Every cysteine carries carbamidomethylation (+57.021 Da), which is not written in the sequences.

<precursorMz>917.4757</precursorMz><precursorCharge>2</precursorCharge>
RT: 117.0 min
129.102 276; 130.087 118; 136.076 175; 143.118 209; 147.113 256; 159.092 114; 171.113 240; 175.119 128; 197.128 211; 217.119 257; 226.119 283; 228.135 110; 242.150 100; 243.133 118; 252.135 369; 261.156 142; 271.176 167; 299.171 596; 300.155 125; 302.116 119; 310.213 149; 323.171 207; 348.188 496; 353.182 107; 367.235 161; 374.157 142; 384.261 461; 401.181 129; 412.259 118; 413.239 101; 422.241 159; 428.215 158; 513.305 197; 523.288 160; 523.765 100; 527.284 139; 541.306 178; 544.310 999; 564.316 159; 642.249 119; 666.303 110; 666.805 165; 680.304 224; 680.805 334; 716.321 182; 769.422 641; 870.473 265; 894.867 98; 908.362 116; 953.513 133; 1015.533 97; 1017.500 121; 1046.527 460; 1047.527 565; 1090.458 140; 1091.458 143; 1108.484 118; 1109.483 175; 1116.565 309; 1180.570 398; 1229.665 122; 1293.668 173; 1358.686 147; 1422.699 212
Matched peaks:
* 129.102 = y1-18
* 130.087 = y1-17
* 136.076 = immonium Y
* 143.118 = internal GL-28
* 147.113 = y1
* 171.113 = internal GL
* 197.128 = internal PV
* 226.119 = internal PQ
* 228.135 = internal GLG
* 242.150 = b3
* 243.133 = internal IE
* 261.156 = y2
* 271.176 = a4
* 299.171 = b4
* 300.155 = internal GIE
* 323.171 = internal PQP
* 348.188 = y3
* 384.261 = a5
* 412.259 = b5
* 413.239 = internal LGIE
* 422.241 = internal PQPV
* 513.305 = a6
* 523.288 = b6-18
* 527.284 = y5-17
* 541.306 = b6
* 544.310 = y5
* 769.422 = y7
* 870.473 = y8
* 953.513 = y9-64
* 1017.500 = y9
* 1047.527 = b10-18
* 1116.565 = y10-64
* 1180.570 = y10
* 1293.668 = y11
* 1422.699 = y12
Interpretation: AGLGIEIYM(ox)TPQPVSNK (high)
Intensity explained: 65%
Neutral mass: 1832.937 Da
Stretches of unproven order: A1-L3, P11-Q12, P13-V14

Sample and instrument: The study's record names Caenorhabditis elegans and Homo sapiens. Digestion: trypsin. Acquisition details: instrument Q Exactive HF, fragmentation HCD.